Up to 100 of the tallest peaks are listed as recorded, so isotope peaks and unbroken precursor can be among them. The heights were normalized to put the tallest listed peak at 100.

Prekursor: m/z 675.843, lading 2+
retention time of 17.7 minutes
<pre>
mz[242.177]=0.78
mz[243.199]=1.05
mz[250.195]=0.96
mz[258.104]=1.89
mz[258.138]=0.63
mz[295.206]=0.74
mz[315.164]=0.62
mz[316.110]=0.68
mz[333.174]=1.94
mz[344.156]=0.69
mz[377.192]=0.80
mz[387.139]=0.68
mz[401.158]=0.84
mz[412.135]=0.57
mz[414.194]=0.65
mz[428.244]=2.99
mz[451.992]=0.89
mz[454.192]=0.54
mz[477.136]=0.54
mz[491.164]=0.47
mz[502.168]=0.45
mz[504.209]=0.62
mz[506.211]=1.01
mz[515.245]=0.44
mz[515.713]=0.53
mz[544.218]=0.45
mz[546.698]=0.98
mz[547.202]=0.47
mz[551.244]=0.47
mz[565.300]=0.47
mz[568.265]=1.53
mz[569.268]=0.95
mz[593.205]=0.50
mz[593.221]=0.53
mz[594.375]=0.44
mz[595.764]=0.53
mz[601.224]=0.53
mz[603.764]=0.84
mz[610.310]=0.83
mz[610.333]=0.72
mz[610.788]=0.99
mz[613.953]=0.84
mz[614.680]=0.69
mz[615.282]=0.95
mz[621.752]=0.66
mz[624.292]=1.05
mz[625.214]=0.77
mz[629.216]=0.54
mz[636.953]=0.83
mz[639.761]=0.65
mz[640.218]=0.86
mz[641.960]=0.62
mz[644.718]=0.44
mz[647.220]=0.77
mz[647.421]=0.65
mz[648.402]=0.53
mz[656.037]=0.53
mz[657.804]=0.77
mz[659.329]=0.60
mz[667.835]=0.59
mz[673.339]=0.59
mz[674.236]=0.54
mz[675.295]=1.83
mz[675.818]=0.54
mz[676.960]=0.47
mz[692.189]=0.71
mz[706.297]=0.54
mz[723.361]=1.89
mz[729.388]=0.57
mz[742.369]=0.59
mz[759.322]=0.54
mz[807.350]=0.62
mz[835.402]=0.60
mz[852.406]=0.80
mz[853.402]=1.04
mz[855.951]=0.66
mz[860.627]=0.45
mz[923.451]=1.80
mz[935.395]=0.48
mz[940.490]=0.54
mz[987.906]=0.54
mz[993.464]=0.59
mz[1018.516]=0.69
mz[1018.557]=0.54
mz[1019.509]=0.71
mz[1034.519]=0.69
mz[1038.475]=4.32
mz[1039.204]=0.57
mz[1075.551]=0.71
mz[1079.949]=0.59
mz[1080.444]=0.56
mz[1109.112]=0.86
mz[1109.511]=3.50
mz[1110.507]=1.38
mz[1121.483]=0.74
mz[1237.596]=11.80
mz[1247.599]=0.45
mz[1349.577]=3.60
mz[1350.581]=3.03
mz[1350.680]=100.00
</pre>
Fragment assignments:
333.174  y2
723.361  y6
852.406  y7
923.451  y8
1038.475  y9
1109.511  y10
1237.596  y11
428.244  b4
1018.516  b10
315.164  y2-18
610.788  y11-17^2+
295.206  b3-18
610.310  b6-18
1350.680  parent
258.104  int ADA
316.110  int DAE
1110.507  y10 isotope
Top hit: LKADAEGYLGE(cam)K (30%)

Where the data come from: The proteins were cleaved with trypsin.